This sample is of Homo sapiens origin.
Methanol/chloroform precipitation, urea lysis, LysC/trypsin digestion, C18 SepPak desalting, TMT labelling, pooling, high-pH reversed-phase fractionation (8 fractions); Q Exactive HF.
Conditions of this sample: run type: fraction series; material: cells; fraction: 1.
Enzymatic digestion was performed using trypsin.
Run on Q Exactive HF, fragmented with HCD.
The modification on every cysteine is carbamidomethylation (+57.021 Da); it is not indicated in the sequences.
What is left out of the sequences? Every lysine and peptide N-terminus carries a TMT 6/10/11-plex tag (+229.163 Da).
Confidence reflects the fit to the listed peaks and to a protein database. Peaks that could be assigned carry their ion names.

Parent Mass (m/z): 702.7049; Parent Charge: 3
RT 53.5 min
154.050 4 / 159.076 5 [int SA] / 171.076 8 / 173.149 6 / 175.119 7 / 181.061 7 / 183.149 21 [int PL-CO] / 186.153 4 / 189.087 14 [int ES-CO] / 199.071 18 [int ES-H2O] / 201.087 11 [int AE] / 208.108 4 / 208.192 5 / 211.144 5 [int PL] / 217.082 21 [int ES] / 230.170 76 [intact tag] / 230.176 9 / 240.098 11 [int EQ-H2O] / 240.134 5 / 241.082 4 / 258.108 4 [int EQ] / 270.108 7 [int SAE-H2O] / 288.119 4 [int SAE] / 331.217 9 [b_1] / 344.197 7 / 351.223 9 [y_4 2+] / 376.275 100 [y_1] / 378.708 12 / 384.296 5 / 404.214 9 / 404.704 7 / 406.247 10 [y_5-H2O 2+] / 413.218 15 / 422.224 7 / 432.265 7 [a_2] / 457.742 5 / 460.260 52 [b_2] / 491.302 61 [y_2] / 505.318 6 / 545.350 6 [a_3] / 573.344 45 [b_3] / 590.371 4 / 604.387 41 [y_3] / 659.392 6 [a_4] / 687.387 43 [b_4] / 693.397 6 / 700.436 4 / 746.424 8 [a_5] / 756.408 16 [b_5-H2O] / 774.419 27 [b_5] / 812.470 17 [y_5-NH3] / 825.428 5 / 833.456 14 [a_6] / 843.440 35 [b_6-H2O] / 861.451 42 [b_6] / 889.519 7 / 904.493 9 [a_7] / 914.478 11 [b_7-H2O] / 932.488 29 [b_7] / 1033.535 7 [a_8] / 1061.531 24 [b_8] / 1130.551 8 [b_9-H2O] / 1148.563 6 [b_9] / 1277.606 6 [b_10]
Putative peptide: TELNSSAESEQPLDK, probability 0.99
Modifications: only the fixed ones
Calculated mass: 2105.0894 Da
Error: +1.7 ppm
Share of listed intensity explained: 84%
Bond coverage: 14 of 14
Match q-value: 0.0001
Protein match: PAX3- and PAX7-binding protein 1 (PAXBP1, Q9Y5B6)
Position in protein: 150-164
Residues the ladder does not order: none